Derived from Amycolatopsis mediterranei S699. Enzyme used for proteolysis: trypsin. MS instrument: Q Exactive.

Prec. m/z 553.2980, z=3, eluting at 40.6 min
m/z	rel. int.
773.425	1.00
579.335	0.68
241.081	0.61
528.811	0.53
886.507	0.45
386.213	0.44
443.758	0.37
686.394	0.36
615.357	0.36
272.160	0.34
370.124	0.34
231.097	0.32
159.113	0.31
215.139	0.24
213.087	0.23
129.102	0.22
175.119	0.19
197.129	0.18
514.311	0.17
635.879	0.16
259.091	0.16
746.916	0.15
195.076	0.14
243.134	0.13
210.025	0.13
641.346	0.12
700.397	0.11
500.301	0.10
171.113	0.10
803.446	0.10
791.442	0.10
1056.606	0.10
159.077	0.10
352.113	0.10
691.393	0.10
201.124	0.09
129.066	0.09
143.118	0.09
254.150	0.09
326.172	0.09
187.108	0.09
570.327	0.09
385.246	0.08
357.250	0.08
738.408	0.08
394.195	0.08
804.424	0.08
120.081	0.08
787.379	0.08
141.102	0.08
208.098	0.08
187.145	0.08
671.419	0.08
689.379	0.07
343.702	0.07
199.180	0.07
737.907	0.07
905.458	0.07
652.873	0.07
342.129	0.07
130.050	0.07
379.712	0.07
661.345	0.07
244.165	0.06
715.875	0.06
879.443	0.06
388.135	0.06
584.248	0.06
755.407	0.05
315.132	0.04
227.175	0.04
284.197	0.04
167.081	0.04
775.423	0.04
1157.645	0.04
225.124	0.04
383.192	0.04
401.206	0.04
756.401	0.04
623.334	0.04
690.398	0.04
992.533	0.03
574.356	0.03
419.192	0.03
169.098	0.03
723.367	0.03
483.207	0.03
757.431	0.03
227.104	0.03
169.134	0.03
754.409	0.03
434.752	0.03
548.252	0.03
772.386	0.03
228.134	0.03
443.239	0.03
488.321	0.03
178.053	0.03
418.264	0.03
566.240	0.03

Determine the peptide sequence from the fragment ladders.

A precursor at m/z 553.2980 with charge 3+ means a neutral mass of 1656.872 Da.

y series, C-terminal end first, starting from the mass of water plus a proton (19.018):
y1 175.119: +156.101 = R
y3 386.213: +211.094 = a gap, perhaps N + P
y4 514.311: +128.098 = K
y5 615.357: +101.046 = T
y6 686.394: +71.037 = A
y7 773.425: +87.031 = S
y8 886.507: +113.082 = L/I
y10 1056.606: +170.099 = a gap, perhaps A + V, or G + L/I
Step from the last y ion to MH+: 601.27 = residues left unassigned

Start at 1.007 (a proton) and follow the b series from the N-terminus:
b2 259.091: +258.084 = possibly E + E
b3 388.135: +129.044 = E

Given the precursor mass, the b ion at 388.135 and the y ion at 1056.606 break bonds that are 214.15 apart: a gap, perhaps L/I + T

What the steps support is <258.084>E<214.15><170.099>LSATK<211.094>R; they leave the rest open. Leu and Ile weigh the same, so both are written L.

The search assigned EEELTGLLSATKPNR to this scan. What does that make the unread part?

EE accounts for the 258.084 gap (calc. 258.085).
LT accounts for the 214.15 gap (calc. 214.132).
GL accounts for the 170.099 gap (calc. 170.106).
PN accounts for the 211.094 gap (calc. 211.096).
The peptide's calculated mass is 1656.868 Da.

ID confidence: very high
Ion assignments: 143.118 = internal GL-CO | 159.077 = internal TG | 171.113 = internal GL | 175.119 = y1 | 187.145 = internal LT-CO | 197.129 = internal LT-H2O | 199.180 = internal LL-CO | 201.124 = internal LS | 215.139 = internal LT | 225.124 = internal EL-H2O | 227.175 = internal LL | 231.097 = a2 | 241.081 = b2-H2O | 243.134 = internal EL | 254.150 = internal LTG-H2O | 259.091 = b2 | 272.160 = internal LTG | 284.197 = internal GLL | 343.702 = y6^2+ | 370.124 = b3-H2O | 385.246 = internal LTGL | 386.213 = y3 | 388.135 = b3 | 434.752 = y8-H2O^2+ | 443.758 = y8^2+ | 483.207 = b4-H2O | 500.301 = y9^2+ | 514.311 = y4 | 528.811 = y10^2+ | 570.327 = y11-H2O^2+ | 579.335 = y11^2+ | 584.248 = b5-H2O | 615.357 = y5 | 635.879 = y12^2+ | 686.394 = y6 | 691.393 = y13-H2O^2+ | 700.397 = y13^2+ | 755.407 = y7-H2O | 756.401 = y7-NH3 | 773.425 = y7 | 886.507 = y8 | 1056.606 = y10